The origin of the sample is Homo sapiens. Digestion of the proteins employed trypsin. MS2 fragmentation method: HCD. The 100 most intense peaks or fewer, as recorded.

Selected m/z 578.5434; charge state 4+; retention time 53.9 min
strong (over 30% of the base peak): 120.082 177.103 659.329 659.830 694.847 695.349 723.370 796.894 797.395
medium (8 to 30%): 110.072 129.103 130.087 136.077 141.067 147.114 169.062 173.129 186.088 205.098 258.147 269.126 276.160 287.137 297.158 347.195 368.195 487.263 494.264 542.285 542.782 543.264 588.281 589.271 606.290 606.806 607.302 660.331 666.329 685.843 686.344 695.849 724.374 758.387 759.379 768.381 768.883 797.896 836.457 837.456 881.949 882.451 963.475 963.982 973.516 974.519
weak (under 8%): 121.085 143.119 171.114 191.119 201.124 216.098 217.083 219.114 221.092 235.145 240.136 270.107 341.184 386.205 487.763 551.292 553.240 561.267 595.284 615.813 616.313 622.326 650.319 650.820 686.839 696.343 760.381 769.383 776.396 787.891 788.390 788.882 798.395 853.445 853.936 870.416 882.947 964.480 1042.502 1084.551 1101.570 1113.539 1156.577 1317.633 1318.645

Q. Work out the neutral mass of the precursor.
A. A neutral mass of 2310.144 Da follows from (m/z − 1.00728) × 4.

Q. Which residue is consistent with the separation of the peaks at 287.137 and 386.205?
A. Subtraction gives 99.068, which matches the residue mass of valine (V) (99.068).

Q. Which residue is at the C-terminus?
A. The residue is lysine (K).

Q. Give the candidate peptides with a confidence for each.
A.
- ANTVYGLGFASEQHLTQFAEK 0.99

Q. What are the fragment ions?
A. 110.07 immonium H | 120.08 immonium F | 121.09 immonium F M+1 | 129.10 y1-H2O | 130.09 y1-NH3 | 136.08 immonium Y | 143.12 int(GL-CO) | 147.11 y1 | 169.06 b2-NH3 | 171.11 int(GL) | 173.13 int(TV-CO) | 177.10 int(GF-CO) | 186.09 b2 | 191.12 int(FA-CO) | 201.12 int(TV) | 205.10 int(GF) | 216.10 int(NT) | 217.08 int(SE) | 219.11 int(FA) | 221.09 int(YG) | 258.15 y2-H2O | 269.13 b3-H2O | 270.11 b3-NH3 | 276.16 y2 | 287.14 b3 | 347.20 y3 | 368.20 b4-H2O | 386.21 b4 | 487.26 y8++ | 487.76 y8++ M+1 | 494.26 y4 | 542.29 y9-H2O++ | 542.78 y9-NH3++ | 551.29 y9++ | 588.28 b6-H2O | 589.27 b6-NH3 | 606.29 b6 | 606.81 y10-H2O++ | 607.30 y10-NH3++ | 615.81 y10++ | 616.31 y10++ M+1 | 622.33 y5 | 650.32 y11-H2O++ | 650.82 y11-NH3++ | 659.33 y11++ | 659.83 y11++ M+1 | 660.33 y11++ M+2 | 685.84 y12-H2O++ | 686.34 y12-NH3++ | 686.84 y12-NH3++ M+1 | 694.85 y12++ | 695.35 y12++ M+1 | 695.85 y12++ M+2 | 723.37 y6 | 724.37 y6 M+1 | 758.39 b8-H2O | 759.38 b8-NH3 | 760.38 b8-NH3 M+1 | 768.38 y13++ | 768.88 y13++ M+1 | 769.38 y13++ M+2 | 776.40 b8 | 787.89 y14-H2O++ | 788.39 y14-NH3++ | 796.89 y14++ | 797.40 y14++ M+1 | 797.90 y14++ M+2 | 798.40 y14++ M+3 | 836.46 y7 | 837.46 y7 M+1 | 853.45 y15++ | 881.95 y16++ | 882.45 y16++ M+1 | 882.95 y16++ M+2 | 963.48 y17++ | 963.98 y17++ M+1 | 964.48 y17++ M+2 | 973.52 y8 | 974.52 y8 M+1 | 1084.55 y9-NH3 | 1101.57 y9 | 1317.63 y11 | 1318.65 y11 M+1

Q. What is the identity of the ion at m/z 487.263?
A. m/z 487.263 is due to y8++, that is, the last 8 residues (HLTQFAEK), charge 2+.

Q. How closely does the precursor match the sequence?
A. Expected m/z 578.5393; deviation +7.1 ppm.